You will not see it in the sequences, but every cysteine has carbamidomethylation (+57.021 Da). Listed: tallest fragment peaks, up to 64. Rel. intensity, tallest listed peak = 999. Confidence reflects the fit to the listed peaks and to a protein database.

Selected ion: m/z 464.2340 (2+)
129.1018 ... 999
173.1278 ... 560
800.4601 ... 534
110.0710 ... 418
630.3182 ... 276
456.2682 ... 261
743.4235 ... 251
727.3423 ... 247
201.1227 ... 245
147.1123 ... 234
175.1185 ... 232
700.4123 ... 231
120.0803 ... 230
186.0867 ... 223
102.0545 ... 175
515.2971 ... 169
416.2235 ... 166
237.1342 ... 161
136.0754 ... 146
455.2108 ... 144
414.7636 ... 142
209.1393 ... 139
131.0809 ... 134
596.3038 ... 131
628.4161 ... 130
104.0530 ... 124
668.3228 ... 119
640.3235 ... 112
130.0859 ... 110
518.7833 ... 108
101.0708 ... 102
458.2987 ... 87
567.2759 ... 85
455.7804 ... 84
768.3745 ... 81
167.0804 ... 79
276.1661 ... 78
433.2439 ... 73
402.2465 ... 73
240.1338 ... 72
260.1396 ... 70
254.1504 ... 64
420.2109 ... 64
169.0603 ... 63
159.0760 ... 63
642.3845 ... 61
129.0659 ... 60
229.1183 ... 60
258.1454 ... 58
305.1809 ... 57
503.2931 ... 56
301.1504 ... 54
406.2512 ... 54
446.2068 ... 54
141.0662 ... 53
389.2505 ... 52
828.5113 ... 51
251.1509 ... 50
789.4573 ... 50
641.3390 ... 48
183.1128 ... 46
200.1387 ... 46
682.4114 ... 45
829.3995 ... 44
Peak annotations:
101.0708,Q immonium
104.0530,M immonium
129.1018,y1-H2O
130.0859,y1-NH3
136.0754,Y immonium
147.1123,y1
173.1278,a2
183.1128,b2-H2O
201.1227,b2
258.1454,y2-NH3
433.2439,y4
596.3038,y5
727.3423,y6
Sequence: SLMYSAQK
Confidence in the match: 98%
Mods: none
Formula: C40H66N10O13S
Calculated monoisotopic mass: 926.4532 Da
Precursor mass error: +0.3 ppm
Matched intensity: 33%
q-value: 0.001
Measured neutral mass: 926.453 Da
Order not fixed by the main ion series: S1-L2, S5-Q7
Further peaks fit a co-eluting peptide: KGDLLLNR (2+, m/z 464.78): y1 175.1185, b3 301.1504, y3 402.2465, y5 628.4161, y7 800.4601

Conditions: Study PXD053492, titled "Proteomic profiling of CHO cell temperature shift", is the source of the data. The sample analysed here came from Cricetulus griseus. Digested with trypsin. Recorded with HCD fragmentation (instrument: Orbitrap Eclipse).